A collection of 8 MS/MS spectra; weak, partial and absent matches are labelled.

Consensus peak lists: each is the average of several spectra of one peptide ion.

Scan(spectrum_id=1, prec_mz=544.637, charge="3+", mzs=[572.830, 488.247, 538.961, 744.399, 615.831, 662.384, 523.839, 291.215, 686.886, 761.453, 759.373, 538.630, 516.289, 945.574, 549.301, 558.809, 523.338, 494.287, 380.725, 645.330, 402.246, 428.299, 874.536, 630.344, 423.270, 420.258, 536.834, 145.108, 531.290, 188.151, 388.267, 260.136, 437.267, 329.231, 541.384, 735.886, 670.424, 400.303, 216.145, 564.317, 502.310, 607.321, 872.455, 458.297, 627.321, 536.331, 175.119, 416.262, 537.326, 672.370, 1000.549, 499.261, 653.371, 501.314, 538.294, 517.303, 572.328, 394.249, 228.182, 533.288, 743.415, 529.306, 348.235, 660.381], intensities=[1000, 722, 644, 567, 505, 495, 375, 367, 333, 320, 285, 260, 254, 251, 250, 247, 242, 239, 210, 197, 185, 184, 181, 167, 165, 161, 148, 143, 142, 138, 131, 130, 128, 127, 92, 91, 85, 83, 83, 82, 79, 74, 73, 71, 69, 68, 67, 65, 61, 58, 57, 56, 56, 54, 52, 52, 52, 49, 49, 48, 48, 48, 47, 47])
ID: [+144.1021]-DIDK[+144.1021]INENINR
Estimated probability: 99%
Also possible: -
Formula: C63[13C]6H118N20[15N]2O23
Backbone bonds with an ion: 10 of 10
Fragment assignments:
| m/z | ion |
|---|---|
| 175.119 | y1 |
| 402.246 | y3 |
| 516.289 | y4 |
| 645.330 | y5 |
| 759.373 | y6 |
| 872.455 | y7 |
| 572.830 | y8²⁺ |
| 630.344 | y9²⁺ |
| 686.886 | y10²⁺ |
| 260.136 | b1 |
| 488.247 | b3 |
| 380.725 | b4²⁺ |
| 437.267 | b5²⁺ |
| 494.287 | b6²⁺ |
| 558.809 | b7²⁺ |
| 615.831 | b8²⁺ |
| 672.370 | b9²⁺ |
| 499.261 | y4-NH3 |
| 627.321 | y5-H2O |
| 564.317 | y8-NH3²⁺ |
| 743.415 | b4-NH3 |
| 607.321 | b8-NH3²⁺ |
| 538.630 | prec-H2O³⁺ |
| 538.961 | prec-NH3³⁺ |
| 501.314 | internal IDK[+144.1021] |
| 145.108 | intact tag |

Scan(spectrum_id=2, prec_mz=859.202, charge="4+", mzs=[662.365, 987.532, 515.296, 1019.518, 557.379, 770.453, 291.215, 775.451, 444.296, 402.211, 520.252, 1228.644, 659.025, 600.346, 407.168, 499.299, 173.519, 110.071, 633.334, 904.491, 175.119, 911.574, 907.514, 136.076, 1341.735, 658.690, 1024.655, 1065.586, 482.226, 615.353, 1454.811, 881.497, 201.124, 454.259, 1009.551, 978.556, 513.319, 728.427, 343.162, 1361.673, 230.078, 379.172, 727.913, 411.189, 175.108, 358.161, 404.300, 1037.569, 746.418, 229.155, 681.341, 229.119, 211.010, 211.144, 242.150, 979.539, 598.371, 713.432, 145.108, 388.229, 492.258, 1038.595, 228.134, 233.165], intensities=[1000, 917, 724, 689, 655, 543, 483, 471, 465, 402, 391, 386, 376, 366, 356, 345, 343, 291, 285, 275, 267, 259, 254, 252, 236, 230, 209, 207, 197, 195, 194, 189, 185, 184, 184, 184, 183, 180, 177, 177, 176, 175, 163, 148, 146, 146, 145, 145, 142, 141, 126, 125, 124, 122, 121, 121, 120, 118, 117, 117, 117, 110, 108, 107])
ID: [+144.1021]-EGAIFIEDLNDVPDGHILIYSAHGISPQIR
Estimated probability: 99%
Also possible: -
Formula: C152[13C]3H241N40[15N]O47
Backbone bonds with an ion: 20 of 29
Source protein: 4-hydroxy-3-methylbut-2-enyl diphosphate reductase, apicoplast (LytB, Q8I295)
Position in protein: 271-300
Species: Plasmodium falciparum
Fragment assignments:
| m/z | ion |
|---|---|
| 175.119 | y1 |
| 513.319 | y4 |
| 600.346 | y5 |
| 713.432 | y6 |
| 770.453 | y7 |
| 907.514 | y8 |
| 454.259 | y8²⁺ |
| 978.556 | y9 |
| 1065.586 | y10 |
| 1228.644 | y11 |
| 1341.735 | y12 |
| 1454.811 | y13 |
| 727.913 | y13²⁺ |
| 881.497 | y16²⁺ |
| 987.532 | y18²⁺ |
| 658.690 | y18³⁺ |
| 402.211 | b3 |
| 515.296 | b4 |
| 662.365 | b5 |
| 775.451 | b6 |
| 904.491 | b7 |
| 1019.518 | b8 |
| 1361.673 | b11 |
| 201.124 | internal IS |
| 228.134 | internal LN |
| 229.119 | internal DL |
| 230.078 | internal ND |
| 242.150 | internal QI |
| 343.162 | internal DLN |
| 358.161 | internal IED |
| 407.168 | internal PDGH |
| 520.252 | internal PDGHI |
| 633.334 | internal PDGHIL |
| 110.071 | H immonium |
| 136.076 | Y immonium |
| 145.108 | intact tag |
| 659.025 | y18³⁺ iso1 |
| 728.427 | y13²⁺ iso1 |

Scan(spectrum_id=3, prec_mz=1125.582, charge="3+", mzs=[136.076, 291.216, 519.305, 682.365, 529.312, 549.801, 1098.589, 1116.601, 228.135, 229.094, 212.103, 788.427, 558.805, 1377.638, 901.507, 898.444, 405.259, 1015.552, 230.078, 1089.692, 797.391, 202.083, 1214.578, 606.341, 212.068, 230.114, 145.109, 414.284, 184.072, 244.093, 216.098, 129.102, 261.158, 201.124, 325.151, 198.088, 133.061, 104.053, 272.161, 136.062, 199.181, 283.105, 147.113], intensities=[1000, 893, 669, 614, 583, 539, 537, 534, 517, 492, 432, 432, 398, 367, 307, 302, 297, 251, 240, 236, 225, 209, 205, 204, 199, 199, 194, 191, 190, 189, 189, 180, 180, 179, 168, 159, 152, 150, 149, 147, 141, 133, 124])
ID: [+144.1021]-GIVDTGTLNTILLNNSNIYNTTTDYNNK[+144.1021]
Estimated probability: 99%
Also possible: -
Formula: C140[13C]6H236N38[15N]2O51
Backbone bonds with an ion: 14 of 27
Fragment assignments:
| m/z | ion |
|---|---|
| 291.216 | y1 |
| 405.259 | y2 |
| 519.305 | y3 |
| 682.365 | y4 |
| 797.391 | y5 |
| 898.444 | y6 |
| 1214.578 | y9 |
| 1377.638 | y10 |
| 414.284 | b3 |
| 529.312 | b4 |
| 788.427 | b7 |
| 901.507 | b8 |
| 1015.552 | b9 |
| 1116.601 | b10 |
| 1098.589 | b10-H2O |
| 184.072 | internal NS-H2O |
| 198.088 | internal NT-H2O |
| 202.083 | internal NS |
| 216.098 | internal NT |
| 228.135 | internal LN |
| 229.094 | internal NN |
| 272.161 | internal GTL |
| 136.076 | Y immonium |
| 145.109 | intact tag |

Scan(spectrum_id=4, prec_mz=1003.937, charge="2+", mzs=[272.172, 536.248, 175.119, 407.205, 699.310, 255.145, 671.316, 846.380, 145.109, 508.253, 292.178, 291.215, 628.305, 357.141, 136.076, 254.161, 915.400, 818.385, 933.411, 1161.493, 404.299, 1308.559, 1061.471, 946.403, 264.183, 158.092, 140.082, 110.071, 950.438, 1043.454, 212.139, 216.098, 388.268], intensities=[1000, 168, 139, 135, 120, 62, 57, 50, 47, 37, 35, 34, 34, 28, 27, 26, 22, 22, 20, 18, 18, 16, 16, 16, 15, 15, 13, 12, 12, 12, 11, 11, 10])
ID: [+144.1021]-FDEYFSQSC[+57.0215]APGSDPR
Estimated probability: 99%
Also possible: -
Formula: C84[13C]3H123N22[15N]O30S
Backbone bonds with an ion: 10 of 15
Fragment assignments:
| m/z | ion |
|---|---|
| 175.119 | y1 |
| 272.172 | y2 |
| 628.305 | y6 |
| 946.403 | y9 |
| 1161.493 | y11 |
| 292.178 | b1 |
| 407.205 | b2 |
| 536.248 | b3 |
| 699.310 | b4 |
| 846.380 | b5 |
| 933.411 | b6 |
| 1061.471 | b7 |
| 158.092 | y1-NH3 |
| 254.161 | y2-H2O |
| 255.145 | y2-NH3 |
| 915.400 | b6-H2O |
| 1043.454 | b7-H2O |
| 264.183 | a1 |
| 508.253 | a3 |
| 671.316 | a4 |
| 818.385 | a5 |
| 216.098 | internal SQ |
| 357.141 | internal PGSD |
| 136.076 | Y immonium |
| 145.109 | intact tag |

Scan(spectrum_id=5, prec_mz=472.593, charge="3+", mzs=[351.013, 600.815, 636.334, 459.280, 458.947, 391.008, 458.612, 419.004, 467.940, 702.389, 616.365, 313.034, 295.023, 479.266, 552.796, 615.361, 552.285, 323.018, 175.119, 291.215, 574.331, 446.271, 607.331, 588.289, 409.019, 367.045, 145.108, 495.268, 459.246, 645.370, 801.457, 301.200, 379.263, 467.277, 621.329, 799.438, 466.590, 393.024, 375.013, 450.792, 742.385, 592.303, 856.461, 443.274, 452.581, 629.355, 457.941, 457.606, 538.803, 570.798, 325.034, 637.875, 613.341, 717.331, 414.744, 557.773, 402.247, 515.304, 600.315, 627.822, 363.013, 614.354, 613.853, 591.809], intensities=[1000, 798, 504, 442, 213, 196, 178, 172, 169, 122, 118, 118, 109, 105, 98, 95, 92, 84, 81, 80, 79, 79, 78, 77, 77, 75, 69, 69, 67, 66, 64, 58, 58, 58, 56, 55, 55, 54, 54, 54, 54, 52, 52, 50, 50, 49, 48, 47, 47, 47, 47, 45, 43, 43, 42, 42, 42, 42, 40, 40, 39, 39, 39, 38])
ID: [+144.1021]-APNK[+144.1021]EEFHR
Estimated probability: 99%
Also possible: -
Formula: C57[13C]6H98N18[15N]2O17
Backbone bonds with an ion: 8 of 8
Fragment assignments:
| m/z | ion |
|---|---|
| 175.119 | y1 |
| 459.246 | y3 |
| 588.289 | y4 |
| 717.331 | y5 |
| 495.268 | y6²⁺ |
| 552.285 | y7²⁺ |
| 600.815 | y8²⁺ |
| 414.744 | b5²⁺ |
| 479.266 | b6²⁺ |
| 552.796 | b7²⁺ |
| 621.329 | b8²⁺ |
| 591.809 | y8-H2O²⁺ |
| 592.303 | y8-NH3²⁺ |
| 466.590 | prec-H2O³⁺ |
| 613.341 | internal PNK[+144.1021]E |
| 742.385 | internal PNK[+144.1021]EE |
| 145.108 | intact tag |

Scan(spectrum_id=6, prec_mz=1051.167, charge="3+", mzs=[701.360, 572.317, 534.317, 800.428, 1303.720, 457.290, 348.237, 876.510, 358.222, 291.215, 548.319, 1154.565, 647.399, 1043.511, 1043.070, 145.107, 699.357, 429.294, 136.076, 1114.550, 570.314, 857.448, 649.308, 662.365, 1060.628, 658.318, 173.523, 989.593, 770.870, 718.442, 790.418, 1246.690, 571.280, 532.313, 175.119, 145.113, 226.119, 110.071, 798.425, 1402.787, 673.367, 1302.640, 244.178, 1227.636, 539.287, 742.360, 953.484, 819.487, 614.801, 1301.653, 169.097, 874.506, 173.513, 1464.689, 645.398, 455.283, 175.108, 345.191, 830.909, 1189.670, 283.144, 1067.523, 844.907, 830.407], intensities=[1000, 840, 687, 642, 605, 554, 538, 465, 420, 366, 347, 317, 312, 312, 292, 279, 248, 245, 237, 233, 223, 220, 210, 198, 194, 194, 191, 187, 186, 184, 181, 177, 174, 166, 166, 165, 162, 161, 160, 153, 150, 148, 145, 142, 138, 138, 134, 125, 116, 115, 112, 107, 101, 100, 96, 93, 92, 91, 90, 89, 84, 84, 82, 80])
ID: [+144.1021]-FK[+144.1021]EWM[+15.9949]DSSPAGFYFSNYQNPYIR
Estimated probability: 80%
Also possible: [+144.1021]-FK[+144.1021]EW[+15.9949]MDSSPAGFYFSNYQNPYIR 15%
Fragment assignments (first sequence):
| m/z | ion |
|---|---|
| 175.119 | y1 |
| 548.319 | y4 |
| 662.365 | y5 |
| 790.418 | y6 |
| 953.484 | y7 |
| 1067.523 | y8 |
| 1154.565 | y9 |
| 1301.653 | y10 |
| 1464.689 | y11 |
| 571.280 | b6²⁺ |
| 614.801 | b7²⁺ |
| 658.318 | b8²⁺ |
| 742.360 | b10²⁺ |
| 770.870 | b11²⁺ |
| 649.308 | b8-H2O²⁺ |
| 136.076 | Y immonium |
| 145.107 | intact tag |
| 1302.640 | y10 iso1 |

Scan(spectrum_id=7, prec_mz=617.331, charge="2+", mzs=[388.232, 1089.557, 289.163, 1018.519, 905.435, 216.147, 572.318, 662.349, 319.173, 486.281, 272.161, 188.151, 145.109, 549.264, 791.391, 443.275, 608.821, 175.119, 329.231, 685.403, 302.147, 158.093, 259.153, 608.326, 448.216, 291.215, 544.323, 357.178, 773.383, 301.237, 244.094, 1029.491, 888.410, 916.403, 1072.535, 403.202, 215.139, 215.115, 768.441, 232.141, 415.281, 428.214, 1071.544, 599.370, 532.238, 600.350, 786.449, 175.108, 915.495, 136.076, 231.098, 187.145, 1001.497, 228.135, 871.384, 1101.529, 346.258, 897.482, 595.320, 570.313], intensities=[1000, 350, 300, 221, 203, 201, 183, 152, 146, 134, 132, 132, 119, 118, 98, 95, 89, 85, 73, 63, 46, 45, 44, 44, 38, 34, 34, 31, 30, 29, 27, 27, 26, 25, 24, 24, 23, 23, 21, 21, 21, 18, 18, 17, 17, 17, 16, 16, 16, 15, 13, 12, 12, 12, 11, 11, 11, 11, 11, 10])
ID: [+144.1021]-ALNEITESGR
Estimated probability: 99%
Also possible: -
Formula: C48[13C]3H88N15[15N]O19
Backbone bonds with an ion: 9 of 9
Fragment assignments:
| m/z | ion |
|---|---|
| 175.119 | y1 |
| 232.141 | y2 |
| 319.173 | y3 |
| 448.216 | y4 |
| 549.264 | y5 |
| 662.349 | y6 |
| 791.391 | y7 |
| 905.435 | y8 |
| 1018.519 | y9 |
| 216.147 | b1 |
| 329.231 | b2 |
| 443.275 | b3 |
| 572.318 | b4 |
| 685.403 | b5 |
| 786.449 | b6 |
| 915.495 | b7 |
| 158.093 | y1-NH3 |
| 215.115 | y2-NH3 |
| 302.147 | y3-NH3 |
| 532.238 | y5-NH3 |
| 773.383 | y7-H2O |
| 888.410 | y8-NH3 |
| 1001.497 | y9-NH3 |
| 768.441 | b6-H2O |
| 897.482 | b7-H2O |
| 188.151 | a1 |
| 301.237 | a2 |
| 415.281 | a3 |
| 544.323 | a4 |
| 608.326 | prec-H2O²⁺ |
| 608.821 | prec-NH3²⁺ |
| 187.145 | internal IT-CO |
| 215.139 | internal IT |
| 228.135 | internal LN |
| 231.098 | internal TE |
| 244.094 | internal NE |
| 357.178 | internal LNE |
| 145.109 | intact tag |

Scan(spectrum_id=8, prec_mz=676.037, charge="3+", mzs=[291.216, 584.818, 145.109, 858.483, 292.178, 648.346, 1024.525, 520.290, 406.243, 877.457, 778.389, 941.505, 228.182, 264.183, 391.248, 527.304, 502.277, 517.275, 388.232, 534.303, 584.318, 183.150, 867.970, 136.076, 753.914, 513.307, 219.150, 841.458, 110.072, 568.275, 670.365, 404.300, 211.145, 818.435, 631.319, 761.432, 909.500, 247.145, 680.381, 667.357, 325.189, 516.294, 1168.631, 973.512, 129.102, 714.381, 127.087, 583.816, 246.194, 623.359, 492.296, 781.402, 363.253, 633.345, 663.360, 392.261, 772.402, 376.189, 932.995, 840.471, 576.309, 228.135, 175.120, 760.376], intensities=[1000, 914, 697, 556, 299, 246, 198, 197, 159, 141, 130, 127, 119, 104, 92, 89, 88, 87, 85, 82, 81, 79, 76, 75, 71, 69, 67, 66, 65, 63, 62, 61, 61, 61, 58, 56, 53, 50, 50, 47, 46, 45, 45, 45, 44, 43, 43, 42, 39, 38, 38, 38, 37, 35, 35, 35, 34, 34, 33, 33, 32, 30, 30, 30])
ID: [+144.1021]-FVEFNK[+144.1021]DPLNQDK[+144.1021]
Estimated probability: 99%
Also possible: -
Formula: C84[13C]9H144N21[15N]3O26
Backbone bonds with an ion: 12 of 12
Fragment assignments:
| m/z | ion |
|---|---|
| 291.216 | y1 |
| 406.243 | y2 |
| 534.303 | y3 |
| 648.346 | y4 |
| 761.432 | y5 |
| 858.483 | y6 |
| 973.512 | y7 |
| 623.359 | y8²⁺ |
| 680.381 | y9²⁺ |
| 753.914 | y10²⁺ |
| 818.435 | y11²⁺ |
| 867.970 | y12²⁺ |
| 292.178 | b1 |
| 391.248 | b2 |
| 520.290 | b3 |
| 667.357 | b4 |
| 781.402 | b5 |
| 527.304 | b6²⁺ |
| 1168.631 | b7 |
| 584.818 | b7²⁺ |
| 633.345 | b8²⁺ |
| 388.232 | y2-H2O |
| 516.294 | y3-H2O |
| 517.275 | y3-NH3 |
| 631.319 | y4-NH3 |
| 840.471 | y6-H2O |
| 841.458 | y6-NH3 |
| 502.277 | b3-H2O |
| 576.309 | b7-NH3²⁺ |
| 264.183 | a1 |
| 363.253 | a2 |
| 492.296 | a3 |
| 670.365 | prec-NH3³⁺ |
| 183.150 | internal PL-CO |
| 211.145 | internal PL |
| 228.135 | internal LN |
| 325.189 | internal PLN |
| 376.189 | internal VEF |
| 568.275 | internal PLNQD |
| 663.360 | internal EFNK[+144.1021] |
| 145.109 | intact tag |

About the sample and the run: The sample originates from Plasmodium falciparum. Fragmentation was done with HCD.